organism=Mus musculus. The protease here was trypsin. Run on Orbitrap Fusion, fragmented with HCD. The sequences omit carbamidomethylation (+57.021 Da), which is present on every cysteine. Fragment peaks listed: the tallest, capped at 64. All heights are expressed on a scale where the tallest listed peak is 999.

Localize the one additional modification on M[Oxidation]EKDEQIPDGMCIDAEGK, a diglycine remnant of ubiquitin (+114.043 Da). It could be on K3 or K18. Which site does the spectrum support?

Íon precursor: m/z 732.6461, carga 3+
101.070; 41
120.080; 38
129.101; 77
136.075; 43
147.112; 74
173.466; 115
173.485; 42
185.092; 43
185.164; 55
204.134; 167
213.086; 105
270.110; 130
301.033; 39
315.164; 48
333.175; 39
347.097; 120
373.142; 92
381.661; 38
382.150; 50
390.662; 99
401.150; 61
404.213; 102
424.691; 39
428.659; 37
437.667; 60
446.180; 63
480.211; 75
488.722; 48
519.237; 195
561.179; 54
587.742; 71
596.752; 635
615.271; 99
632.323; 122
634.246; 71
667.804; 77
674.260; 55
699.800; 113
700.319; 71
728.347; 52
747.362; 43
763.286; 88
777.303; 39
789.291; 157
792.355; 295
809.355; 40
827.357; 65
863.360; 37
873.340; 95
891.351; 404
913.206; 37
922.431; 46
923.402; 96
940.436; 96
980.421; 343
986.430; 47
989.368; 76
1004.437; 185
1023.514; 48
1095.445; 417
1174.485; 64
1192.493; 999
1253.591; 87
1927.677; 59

When tested against y11^2 at 596.752, y10 at 1095.445 and y11 at 1192.493, the placement at K3 holds and the placement at K18 does not. The peptide is M[Oxidation]EK[GG]DEQIPDGMCIDAEGK; the site is K3.

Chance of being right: 0.99
Peak assignments: imm. Q at 101.070, y1-18 at 129.101, y1 at 147.112, y2 at 204.134, b2-64 at 213.086, internal PDG at 270.110, y3-18 at 315.164, y3 at 333.175, b5-18^2 at 373.142, b5^2 at 382.150, internal PDGM at 401.150, y4 at 404.213, b6-17^2 at 437.667, b6^2 at 446.180, y5 at 519.237, internal PDGMC at 561.179, y11-18^2 at 587.742, y11^2 at 596.752, internal K[GG]DEQ at 615.271, y6 at 632.323, b4 at 634.246, internal PDGMCI at 674.260, b5 at 763.286, y7 at 792.355, b6-64 at 827.357, a6 at 863.360, b6-18 at 873.340, b6 at 891.351, y8 at 923.402, b7-64 at 940.436, y9 at 980.421, b7-18 at 986.430, b7 at 1004.437, y10 at 1095.445, y11-18 at 1174.485, y11 at 1192.493